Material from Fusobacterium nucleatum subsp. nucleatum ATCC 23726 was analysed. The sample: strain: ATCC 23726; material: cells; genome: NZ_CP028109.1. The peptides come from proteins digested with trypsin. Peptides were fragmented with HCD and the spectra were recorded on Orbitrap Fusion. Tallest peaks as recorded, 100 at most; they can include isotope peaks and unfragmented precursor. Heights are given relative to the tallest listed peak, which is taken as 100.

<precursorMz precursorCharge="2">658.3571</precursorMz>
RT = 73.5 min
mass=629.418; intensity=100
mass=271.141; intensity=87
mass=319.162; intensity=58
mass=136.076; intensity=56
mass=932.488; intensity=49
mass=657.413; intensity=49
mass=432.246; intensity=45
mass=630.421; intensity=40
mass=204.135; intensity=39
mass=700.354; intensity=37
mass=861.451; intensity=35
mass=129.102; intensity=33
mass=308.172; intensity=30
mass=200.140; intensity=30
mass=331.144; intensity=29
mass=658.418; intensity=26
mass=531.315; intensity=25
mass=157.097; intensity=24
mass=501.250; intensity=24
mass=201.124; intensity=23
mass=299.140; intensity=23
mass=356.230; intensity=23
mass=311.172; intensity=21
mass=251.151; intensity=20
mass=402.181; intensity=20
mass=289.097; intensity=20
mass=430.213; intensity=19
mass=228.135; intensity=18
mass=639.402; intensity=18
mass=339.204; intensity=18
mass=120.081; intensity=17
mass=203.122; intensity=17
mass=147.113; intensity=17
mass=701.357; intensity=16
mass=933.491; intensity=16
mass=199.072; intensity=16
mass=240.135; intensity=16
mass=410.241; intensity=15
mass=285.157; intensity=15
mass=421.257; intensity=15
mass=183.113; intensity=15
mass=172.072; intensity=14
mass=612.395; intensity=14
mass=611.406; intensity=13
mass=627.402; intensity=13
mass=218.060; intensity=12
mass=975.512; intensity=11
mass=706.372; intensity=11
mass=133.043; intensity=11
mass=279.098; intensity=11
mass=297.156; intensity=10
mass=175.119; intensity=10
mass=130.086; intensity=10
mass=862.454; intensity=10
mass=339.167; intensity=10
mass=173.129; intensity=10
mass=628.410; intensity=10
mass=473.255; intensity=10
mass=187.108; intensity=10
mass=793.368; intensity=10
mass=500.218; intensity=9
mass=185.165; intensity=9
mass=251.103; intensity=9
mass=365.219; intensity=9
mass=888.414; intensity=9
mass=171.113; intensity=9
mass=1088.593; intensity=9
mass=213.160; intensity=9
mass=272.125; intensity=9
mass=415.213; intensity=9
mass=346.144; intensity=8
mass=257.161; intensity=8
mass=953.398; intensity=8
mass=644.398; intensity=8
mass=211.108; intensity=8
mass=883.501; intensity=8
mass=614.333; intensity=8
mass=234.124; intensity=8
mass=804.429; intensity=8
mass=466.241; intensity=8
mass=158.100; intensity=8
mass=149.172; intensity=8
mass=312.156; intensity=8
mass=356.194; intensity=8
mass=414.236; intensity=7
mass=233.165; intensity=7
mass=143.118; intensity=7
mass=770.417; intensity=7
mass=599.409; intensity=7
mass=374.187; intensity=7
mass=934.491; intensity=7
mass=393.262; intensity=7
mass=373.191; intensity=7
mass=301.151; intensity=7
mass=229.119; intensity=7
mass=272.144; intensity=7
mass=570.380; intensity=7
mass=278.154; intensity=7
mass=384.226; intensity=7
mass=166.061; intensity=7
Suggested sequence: VGNIAGC[Carbamidomethyl]IVIDGK [99%]
Calculated mass: 1314.6966 Da | Precursor mass error: +2.3 ppm | Backbone bonds with an ion: 11 of 12 | Protein match: Translation initiation factor IF-2 (infB, Q8R5Z1) | Taxon: Fusobacterium nucleatum
Assignments:
a2: 129.102
y1-NH3: 130.086
imm. C(cam): 133.043
y1: 147.113
b2: 157.097
b2 iso1: 158.100
y2-NH3: 187.108
y2: 204.135
b3: 271.141
b3 iso1: 272.144
int. GNI: 285.157
int. AGC[Carbamidomethyl]: 289.097
y3-H2O: 301.151
y3: 319.162
int. GC[Carbamidomethyl]I: 331.144
int. GNIA: 356.194
a4: 356.230
int. C[Carbamidomethyl]IV: 373.191
b4: 384.226
int. IAGC[Carbamidomethyl]: 402.181
y4-H2O: 414.236
int. GC[Carbamidomethyl]IV: 430.213
y4: 432.246
y5: 531.315
y6: 644.398
y7: 804.429
y8: 861.451
y8 iso1: 862.454
y9: 932.488
y9 iso1: 933.491
y9 iso2: 934.491